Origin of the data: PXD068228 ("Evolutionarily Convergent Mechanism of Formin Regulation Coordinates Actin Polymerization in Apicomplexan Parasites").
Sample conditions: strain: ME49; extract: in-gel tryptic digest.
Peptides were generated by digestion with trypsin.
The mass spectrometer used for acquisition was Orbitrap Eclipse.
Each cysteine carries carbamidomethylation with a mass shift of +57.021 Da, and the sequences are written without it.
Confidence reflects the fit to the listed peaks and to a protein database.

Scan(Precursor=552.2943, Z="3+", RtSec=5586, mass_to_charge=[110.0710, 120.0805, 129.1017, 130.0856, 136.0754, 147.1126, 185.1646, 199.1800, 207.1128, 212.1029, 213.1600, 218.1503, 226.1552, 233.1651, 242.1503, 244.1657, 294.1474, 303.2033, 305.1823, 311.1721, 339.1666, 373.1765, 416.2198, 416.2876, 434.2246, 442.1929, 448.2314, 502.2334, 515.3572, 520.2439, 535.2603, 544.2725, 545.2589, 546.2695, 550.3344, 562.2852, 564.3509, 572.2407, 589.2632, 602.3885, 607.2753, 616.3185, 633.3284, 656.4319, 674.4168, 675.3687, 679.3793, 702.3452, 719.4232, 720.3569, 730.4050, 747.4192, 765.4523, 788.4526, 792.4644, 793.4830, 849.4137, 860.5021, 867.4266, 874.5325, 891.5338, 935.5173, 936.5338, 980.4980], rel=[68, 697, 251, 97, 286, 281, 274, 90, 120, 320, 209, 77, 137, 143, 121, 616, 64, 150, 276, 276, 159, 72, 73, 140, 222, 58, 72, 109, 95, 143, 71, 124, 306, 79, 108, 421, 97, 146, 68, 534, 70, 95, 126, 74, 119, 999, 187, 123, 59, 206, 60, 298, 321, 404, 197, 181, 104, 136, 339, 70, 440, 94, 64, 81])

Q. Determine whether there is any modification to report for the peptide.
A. No modification to report.

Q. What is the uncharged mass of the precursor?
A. Using (m/z − 1.00728) × 3, the mass is 1653.861 Da.

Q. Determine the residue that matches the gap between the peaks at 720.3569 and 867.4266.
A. Between the peaks lies a gap of 147.0697, matching phenylalanine (F), for which the residue mass is 147.0684.

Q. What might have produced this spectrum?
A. DKEFLSFLLQESAK
Posterior probability: 0.99

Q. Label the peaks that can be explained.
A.
immonium F: 120.08
y1-H2O: 129.10
y1-NH3: 130.09
y1: 147.11
y2: 218.15
internal-LQ: 242.15
y3: 305.18
b3: 373.18
y4-H2O: 416.22
y4: 434.22
b4-H2O: 502.23
b4: 520.24
y5-H2O: 544.27
y5-NH3: 545.26
y5: 562.29
b5: 633.33
y6: 675.37
b6-H2O: 702.35
b6: 720.36
y7: 788.45
b7-H2O: 849.41
b7: 867.43
y8: 935.52

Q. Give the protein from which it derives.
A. Noc2p family protein (TGME49_260320, S8F1C8), residues 183 to 196.

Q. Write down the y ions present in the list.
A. y1, y2, y3, y4, y5, y6, y7 and y8.

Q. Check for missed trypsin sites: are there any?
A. 1 left uncut: after K2.